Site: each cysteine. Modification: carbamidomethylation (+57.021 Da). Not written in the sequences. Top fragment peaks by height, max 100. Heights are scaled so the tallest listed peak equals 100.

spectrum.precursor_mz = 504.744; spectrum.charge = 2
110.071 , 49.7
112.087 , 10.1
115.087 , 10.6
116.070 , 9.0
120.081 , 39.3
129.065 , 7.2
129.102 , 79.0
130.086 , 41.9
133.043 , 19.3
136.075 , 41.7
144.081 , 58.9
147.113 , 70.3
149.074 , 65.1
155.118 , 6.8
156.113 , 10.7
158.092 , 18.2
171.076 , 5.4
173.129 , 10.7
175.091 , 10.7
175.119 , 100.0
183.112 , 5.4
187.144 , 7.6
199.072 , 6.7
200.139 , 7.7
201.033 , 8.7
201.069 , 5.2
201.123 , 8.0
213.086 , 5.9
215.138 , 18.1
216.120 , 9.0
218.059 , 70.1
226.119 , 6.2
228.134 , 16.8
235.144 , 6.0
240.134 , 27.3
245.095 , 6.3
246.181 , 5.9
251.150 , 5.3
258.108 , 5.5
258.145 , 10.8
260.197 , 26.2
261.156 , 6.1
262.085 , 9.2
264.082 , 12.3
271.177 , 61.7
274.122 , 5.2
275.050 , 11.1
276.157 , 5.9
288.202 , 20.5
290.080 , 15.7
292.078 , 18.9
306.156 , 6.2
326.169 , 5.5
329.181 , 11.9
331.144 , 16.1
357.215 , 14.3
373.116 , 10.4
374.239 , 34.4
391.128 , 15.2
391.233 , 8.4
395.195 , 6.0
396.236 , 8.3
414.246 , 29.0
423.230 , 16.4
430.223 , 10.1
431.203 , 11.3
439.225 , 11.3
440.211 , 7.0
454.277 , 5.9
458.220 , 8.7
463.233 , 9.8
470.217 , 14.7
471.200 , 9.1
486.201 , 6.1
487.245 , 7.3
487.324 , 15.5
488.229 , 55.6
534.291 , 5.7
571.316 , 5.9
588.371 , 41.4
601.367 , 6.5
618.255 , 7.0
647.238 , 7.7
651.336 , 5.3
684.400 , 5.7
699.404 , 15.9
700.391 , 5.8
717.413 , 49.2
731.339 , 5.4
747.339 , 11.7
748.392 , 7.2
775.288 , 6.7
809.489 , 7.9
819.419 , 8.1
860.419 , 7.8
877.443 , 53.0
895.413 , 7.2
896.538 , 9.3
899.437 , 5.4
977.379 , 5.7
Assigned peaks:
129.10: y1-H2O
130.09: y1-NH3
133.04: Imm-C(cam)
147.11: y1
260.20: y2
264.08: a2
292.08: b2
329.18: internal TLN
357.22: y3-NH3
373.12: internal CET-H2O
374.24: y3
391.13: internal CET
430.22: y7-H2O 2+
439.23: y7 2+
487.32: y4
588.37: y5
699.40: y6-H2O
700.39: y6-NH3
717.41: y6
860.42: y7-NH3
877.44: y7
Proposed sequence: MCETLNLK
Confidence: 99%
Modified residues: only the fixed ones
Elemental formula: C41H73N11O14S2
Share of listed intensity explained: 32%
Bonds covered: 7 of 7
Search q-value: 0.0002
Taxon: Mus musculus
Residues whose order the peaks leave open: none

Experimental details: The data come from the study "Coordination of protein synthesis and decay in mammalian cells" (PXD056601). The analysed material came from Mus musculus. Cleavage enzyme: trypsin. Instrument: Orbitrap Exploris 480, HCD.